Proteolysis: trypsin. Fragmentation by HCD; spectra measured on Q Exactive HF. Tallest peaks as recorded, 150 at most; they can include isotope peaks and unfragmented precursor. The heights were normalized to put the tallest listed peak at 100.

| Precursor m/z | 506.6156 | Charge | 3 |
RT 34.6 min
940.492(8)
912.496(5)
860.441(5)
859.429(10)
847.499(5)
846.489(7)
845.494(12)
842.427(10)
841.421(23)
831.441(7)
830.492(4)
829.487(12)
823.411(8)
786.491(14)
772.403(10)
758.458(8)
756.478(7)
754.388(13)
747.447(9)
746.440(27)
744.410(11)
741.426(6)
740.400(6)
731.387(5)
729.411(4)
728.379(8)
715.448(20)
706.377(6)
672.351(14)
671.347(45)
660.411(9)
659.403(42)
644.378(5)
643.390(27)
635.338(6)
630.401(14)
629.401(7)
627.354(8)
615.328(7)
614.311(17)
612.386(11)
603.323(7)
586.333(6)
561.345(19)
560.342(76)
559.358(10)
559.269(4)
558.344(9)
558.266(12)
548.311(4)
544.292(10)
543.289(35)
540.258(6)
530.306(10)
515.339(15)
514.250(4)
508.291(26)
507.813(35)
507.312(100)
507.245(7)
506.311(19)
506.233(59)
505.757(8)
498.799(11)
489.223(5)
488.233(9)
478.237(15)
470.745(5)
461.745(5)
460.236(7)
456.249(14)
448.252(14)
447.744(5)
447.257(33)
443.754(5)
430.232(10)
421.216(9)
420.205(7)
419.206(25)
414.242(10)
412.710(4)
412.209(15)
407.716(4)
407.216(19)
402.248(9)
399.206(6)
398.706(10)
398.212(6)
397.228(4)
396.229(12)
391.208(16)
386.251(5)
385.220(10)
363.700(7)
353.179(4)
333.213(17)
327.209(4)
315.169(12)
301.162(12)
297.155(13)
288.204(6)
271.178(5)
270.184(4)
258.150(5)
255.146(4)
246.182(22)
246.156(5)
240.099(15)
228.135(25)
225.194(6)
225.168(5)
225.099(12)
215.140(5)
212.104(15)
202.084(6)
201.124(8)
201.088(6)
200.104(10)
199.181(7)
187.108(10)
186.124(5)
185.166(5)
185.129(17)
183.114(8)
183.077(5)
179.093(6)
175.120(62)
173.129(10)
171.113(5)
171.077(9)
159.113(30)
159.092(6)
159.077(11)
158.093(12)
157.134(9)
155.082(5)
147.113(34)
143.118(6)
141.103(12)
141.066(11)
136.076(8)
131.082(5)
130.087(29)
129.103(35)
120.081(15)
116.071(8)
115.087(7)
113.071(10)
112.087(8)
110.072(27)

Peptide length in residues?
Length: 15 residues.

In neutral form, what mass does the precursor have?
1516.825 Da, from (m/z − 1.00728) × 3.

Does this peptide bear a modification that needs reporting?
No, none.

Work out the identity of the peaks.
- y1, 147.113
- y2, 246.182
- y3, 333.213
- y4, 447.257
- y5, 560.342
- y6, 659.403
- y7, 746.440
- b3, 301.162
- b4, 414.242
- b5, 543.289
- b7, 671.347
- b8, 772.403
- b9, 859.429
- y1-H2O, 129.103
- y1-NH3, 130.087
- y4-NH3, 430.232
- y7-NH3, 729.411
- y8-H2O, 829.487
- y9-H2O(2+), 443.754
- b4-H2O, 396.229
- b8-H2O, 754.388
- b9-H2O, 841.421
- b9-H2O(2+), 421.216
- b10-H2O, 940.492
- b10-H2O(2+), 470.745
- a4, 386.251
- int. LNS-H2O, 297.155
- int. LNS, 315.169
- imm R-NH3, 112.087
- b5 iso1, 544.292
- y5 iso1, 561.345
- y6 iso1, 660.411
- b7 iso1, 672.351
- y7 iso1, 747.447
- y8-H2O iso1, 830.492
- b9-H2O iso1, 842.427

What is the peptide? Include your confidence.
* SGRLEAGTSVLNSVK, secure

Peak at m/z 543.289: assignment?
For m/z 543.289, the assignment is b5: the first 5 residues (SGRLE), charge 1+.